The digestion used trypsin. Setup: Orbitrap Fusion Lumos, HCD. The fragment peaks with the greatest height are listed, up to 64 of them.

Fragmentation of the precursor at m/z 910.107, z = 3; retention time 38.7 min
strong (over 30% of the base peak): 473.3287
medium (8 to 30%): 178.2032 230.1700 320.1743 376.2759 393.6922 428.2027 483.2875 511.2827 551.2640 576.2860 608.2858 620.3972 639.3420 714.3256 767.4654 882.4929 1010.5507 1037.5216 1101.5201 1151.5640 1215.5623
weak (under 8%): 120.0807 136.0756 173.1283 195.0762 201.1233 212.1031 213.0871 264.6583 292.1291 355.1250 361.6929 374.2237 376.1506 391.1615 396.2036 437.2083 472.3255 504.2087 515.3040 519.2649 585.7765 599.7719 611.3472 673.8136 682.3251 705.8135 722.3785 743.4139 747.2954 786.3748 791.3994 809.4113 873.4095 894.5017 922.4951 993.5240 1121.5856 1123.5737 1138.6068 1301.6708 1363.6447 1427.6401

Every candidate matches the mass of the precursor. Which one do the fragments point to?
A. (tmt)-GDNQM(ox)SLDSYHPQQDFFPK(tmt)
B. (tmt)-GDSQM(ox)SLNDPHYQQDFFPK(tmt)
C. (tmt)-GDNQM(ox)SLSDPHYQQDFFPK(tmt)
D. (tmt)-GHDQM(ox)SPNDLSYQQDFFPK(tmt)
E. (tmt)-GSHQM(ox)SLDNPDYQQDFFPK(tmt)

(tmt)-GSHQM(ox)SLDNPDYQQDFFPK(tmt), labeled E. b and y ions with a match: 7 for A, 10 for B, 10 for C, 10 for D and 22 for E.

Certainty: 99%
Peaks accounted for: 120.0807 imm. F | 136.0756 imm. Y | 173.1283 internal SL-CO | 201.1233 internal SL | 212.1031 internal NP | 213.0871 internal PD | 230.1700 whole tag | 292.1291 internal YQ | 320.1743 b4^2 | 374.2237 b2 | 376.1506 internal PDY | 376.2759 y1 | 391.1615 internal QDF | 393.6922 b5^2 | 428.2027 b6-H2O^2 | 437.2083 b6^2 | 473.3287 y2 | 483.2875 a3 | 504.2087 internal PDYQ | 511.2827 b3 | 551.2640 b8^2 | 599.7719 b9-NH3^2 | 608.2858 b9^2 | 611.3472 a4 | 620.3972 y3 | 639.3420 b4 | 705.8135 b11-NH3^2 | 714.3256 b11^2 | 722.3785 b5-CH4SO | 747.2954 internal PDYQQD | 767.4654 y4 | 786.3748 b5 | 809.4113 b6-CH4SO | 873.4095 b6 | 882.4929 y5 | 922.4951 b7-CH4SO | 993.5240 y6-NH3 | 1010.5507 y6 | 1037.5216 b8-CH4SO | 1101.5201 b8 | 1121.5856 y7-NH3 | 1138.6068 y7 | 1151.5640 b9-CH4SO | 1215.5623 b9 | 1301.6708 y8 | 1363.6447 b11-CH4SO | 1427.6401 b11